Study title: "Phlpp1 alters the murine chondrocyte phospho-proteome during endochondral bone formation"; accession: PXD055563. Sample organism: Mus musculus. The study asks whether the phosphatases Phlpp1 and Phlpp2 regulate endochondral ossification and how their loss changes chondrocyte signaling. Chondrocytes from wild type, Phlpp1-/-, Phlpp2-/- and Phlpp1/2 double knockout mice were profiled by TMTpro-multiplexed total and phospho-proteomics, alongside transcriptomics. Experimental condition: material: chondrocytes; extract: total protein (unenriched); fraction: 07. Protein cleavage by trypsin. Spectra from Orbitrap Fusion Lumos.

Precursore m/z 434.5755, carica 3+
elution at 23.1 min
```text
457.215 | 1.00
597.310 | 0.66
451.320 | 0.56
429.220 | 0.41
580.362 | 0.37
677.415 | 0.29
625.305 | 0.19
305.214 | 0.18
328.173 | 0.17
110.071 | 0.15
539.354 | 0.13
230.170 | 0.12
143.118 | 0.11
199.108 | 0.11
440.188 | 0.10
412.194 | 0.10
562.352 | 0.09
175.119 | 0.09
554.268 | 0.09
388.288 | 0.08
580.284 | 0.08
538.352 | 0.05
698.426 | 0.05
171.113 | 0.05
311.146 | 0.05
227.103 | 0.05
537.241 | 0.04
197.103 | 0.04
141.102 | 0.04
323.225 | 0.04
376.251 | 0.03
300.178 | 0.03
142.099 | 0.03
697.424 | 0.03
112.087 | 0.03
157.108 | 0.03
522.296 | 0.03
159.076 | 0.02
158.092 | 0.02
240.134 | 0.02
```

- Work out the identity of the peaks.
  y1+ +K(tmtpro) (451.32); y2+ +E (580.36); y3+ +P (677.42); b3+ +RGN (328.17); b4+ +E (457.22); b5+ +P (554.27); b6+ +A (625.31); y2-H2O+ (562.35); b2-NH3+ (197.10); b3-NH3+ (311.15); b4-NH3+ (440.19); b5-NH3+ (537.24); a3+ (300.18); a4+ (429.22); a6+ (597.31); internal EP-CO (199.11); internal EP (227.10); imm R-NH3 (112.09); whole tag (305.21)

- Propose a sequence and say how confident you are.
  RGNEPAPEK(tmtpro)
ID confidence: 99%
Other contenders: none found

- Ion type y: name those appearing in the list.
  y1, y2 and y3.

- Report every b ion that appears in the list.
  b3, b4, b5 and b6.